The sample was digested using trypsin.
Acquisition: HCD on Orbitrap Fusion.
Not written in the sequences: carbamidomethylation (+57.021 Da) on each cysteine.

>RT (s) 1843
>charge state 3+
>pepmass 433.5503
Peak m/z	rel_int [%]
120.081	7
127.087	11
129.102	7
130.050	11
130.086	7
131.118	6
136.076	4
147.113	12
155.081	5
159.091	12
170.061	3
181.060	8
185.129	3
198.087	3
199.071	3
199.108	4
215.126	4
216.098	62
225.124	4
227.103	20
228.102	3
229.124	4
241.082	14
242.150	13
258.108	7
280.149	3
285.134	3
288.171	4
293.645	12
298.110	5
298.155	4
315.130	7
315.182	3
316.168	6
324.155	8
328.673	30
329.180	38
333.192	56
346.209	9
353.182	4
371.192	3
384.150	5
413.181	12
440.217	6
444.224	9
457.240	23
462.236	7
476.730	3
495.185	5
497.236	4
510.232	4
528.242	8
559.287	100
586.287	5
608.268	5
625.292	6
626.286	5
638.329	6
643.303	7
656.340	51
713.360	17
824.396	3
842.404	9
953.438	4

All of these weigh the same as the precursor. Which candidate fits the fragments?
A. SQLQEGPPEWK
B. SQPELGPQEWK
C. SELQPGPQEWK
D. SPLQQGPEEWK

Answer: A, SQLQEGPPEWK.

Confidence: near certain
Fragment annotation: 127.087 -> internal GP-CO, 129.102 -> y1-H2O, 130.086 -> y1-NH3, 147.113 -> y1, 155.081 -> internal GP, 159.091 -> immonium W, 198.087 -> b2-H2O, 199.071 -> b2-NH3, 199.108 -> internal PE-CO, 216.098 -> b2, 227.103 -> internal PE, 242.150 -> internal QL, 258.108 -> internal QE, 280.149 -> y4++, 315.130 -> internal QEG, 315.182 -> y2-H2O, 316.168 -> y2-NH3, 324.155 -> internal PPE, 328.673 -> y5++, 329.180 -> b3, 333.192 -> y2, 353.182 -> internal LQE-H2O, 371.192 -> internal LQE, 413.181 -> internal PEW, 440.217 -> b4-NH3, 444.224 -> y3-H2O, 457.240 -> b4, 462.236 -> y3, 476.730 -> y8-H2O++, 510.232 -> internal PPEW, 559.287 -> y4, 586.287 -> b5, 625.292 -> b6-H2O, 638.329 -> y5-H2O, 643.303 -> b6, 656.340 -> y5, 713.360 -> y6, 824.396 -> y7-H2O, 842.404 -> y7, 953.438 -> y8-NH3